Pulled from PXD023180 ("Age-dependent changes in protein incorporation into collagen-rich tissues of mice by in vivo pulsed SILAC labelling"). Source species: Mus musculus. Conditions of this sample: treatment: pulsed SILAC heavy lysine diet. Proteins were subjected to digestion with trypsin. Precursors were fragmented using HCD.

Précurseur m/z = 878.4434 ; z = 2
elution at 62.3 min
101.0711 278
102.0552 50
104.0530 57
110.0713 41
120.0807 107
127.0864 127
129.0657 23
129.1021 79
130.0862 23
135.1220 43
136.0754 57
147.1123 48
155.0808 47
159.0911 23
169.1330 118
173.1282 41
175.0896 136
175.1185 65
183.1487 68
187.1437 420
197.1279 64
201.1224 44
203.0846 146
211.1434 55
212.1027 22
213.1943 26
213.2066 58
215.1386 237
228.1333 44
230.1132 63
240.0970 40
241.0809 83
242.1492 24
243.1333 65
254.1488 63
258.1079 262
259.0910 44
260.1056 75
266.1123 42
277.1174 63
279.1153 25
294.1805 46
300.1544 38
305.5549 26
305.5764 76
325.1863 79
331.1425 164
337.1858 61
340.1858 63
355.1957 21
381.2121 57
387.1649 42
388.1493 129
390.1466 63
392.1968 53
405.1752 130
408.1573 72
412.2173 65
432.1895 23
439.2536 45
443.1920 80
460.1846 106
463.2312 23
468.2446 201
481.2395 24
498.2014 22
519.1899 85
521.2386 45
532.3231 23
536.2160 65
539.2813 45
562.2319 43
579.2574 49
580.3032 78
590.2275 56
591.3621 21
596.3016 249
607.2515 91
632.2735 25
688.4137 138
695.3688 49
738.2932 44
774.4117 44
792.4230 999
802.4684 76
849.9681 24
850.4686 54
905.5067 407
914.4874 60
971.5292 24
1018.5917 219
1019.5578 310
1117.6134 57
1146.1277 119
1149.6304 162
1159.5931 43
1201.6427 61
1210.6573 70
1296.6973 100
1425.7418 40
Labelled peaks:
792.42 y8
905.51 y9
101.07 imm Q
596.30 y6
1018.59 y10
468.24 y4
331.14 b3
1149.63 y11
203.08 b2
175.09 a2
405.18 QEF internal
120.08 imm F
460.18 b4
1296.70 y12
607.25 b5
325.19 PVGA internal
129.10 y1-H2O
408.16 EFM internal
536.22 MQEF internal
412.22 PVGAS internal
254.15 PVG internal
390.15 EFM-H2O internal
381.21 y3
104.05 imm M
590.23 b5-NH3
392.20 FMI internal
102.06 imm E
695.37 y7
579.26 a5
147.11 y1
294.18 y2
521.24 EFMI internal
539.28 y5
774.41 y8-H2O
738.29 b6
228.13 VGA internal
387.16 QEF-H2O internal
1425.74 y13
130.09 y1-NH3
432.19 a4
Likeliest peptide: AMQEFMILPVGASSFK
Chance of being right: 99%
Close rivals: n/a
Elemental formula: C80H126N18O22S2
Calculated monoisotopic mass: 1754.8735 Da
Matched intensity: 53%
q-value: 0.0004
Organism: Mus musculus
Neutral mass: 1754.872 Da
Termini: one end was not made by the enzyme